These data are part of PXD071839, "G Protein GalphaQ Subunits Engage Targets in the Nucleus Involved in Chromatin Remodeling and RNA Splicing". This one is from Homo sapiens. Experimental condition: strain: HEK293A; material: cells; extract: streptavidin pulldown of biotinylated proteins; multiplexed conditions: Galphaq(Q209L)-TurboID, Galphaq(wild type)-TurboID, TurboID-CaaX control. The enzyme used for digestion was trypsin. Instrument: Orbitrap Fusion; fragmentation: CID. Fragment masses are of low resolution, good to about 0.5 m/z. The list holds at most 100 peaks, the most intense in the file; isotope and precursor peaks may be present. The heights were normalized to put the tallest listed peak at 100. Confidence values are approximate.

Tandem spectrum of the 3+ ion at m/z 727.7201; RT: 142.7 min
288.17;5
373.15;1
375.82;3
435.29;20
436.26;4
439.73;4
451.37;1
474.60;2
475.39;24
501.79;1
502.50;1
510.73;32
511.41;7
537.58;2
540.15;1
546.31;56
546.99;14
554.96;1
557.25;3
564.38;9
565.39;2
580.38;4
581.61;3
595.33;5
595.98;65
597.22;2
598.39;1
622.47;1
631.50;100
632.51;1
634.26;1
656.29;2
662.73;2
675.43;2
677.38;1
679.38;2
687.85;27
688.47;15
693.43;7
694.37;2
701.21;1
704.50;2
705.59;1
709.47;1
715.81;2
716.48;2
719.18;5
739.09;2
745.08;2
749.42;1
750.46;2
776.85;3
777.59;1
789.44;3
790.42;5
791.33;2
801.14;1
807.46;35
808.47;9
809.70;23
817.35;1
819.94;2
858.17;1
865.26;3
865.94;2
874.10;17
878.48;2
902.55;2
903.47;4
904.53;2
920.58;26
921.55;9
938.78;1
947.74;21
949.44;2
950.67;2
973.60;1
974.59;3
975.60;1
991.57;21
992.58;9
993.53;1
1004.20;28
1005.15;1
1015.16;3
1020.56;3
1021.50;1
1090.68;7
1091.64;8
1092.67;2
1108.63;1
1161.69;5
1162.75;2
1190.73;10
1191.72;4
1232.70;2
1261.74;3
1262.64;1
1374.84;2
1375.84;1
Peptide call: [+304.2071]-DMAGAQAAAVALNEEFLR
Certainty: high, 99%
Modified residues: a TMTpro tag on the N-terminus | Monoisotopic mass: 2180.1220 Da | Matched intensity: 73% | Bonds covered: 14 of 17 | Protein match: Desmoglein-2 (DSG2, Q14126) | Organism: Homo sapiens | Measured neutral mass: 2180.138 Da
What each peak is:
288.17 → y2
435.29 → y3
436.26 → y3 iso1
475.39 → b7++
510.73 → b8++
564.38 → y4
565.39 → y4 iso1
595.98 → b10++
631.50 → b11++
675.43 → y5-H2O
679.38 → b4
687.85 → b12++
693.43 → y5
694.37 → y5 iso1
716.48 → y13++
745.08 → b13++
750.46 → b5
789.44 → y6-H2O
790.42 → y6-NH3
791.33 → y6-NH3 iso1
807.46 → y6
808.47 → y6 iso1
809.70 → b14++
874.10 → b15++
878.48 → b6
920.58 → y7
947.74 → b16++
974.59 → y8-NH3
975.60 → y8-NH3 iso1
991.57 → y8
1004.20 → b17++
1020.56 → b8
1021.50 → b8 iso1
1090.68 → y9
1091.64 → b9
1092.67 → b9 iso1
1161.69 → y10
1162.75 → y10 iso1
1190.73 → b10
1191.72 → b10 iso1
1261.74 → b11
1262.64 → b11 iso1
1374.84 → b12
1375.84 → b12 iso1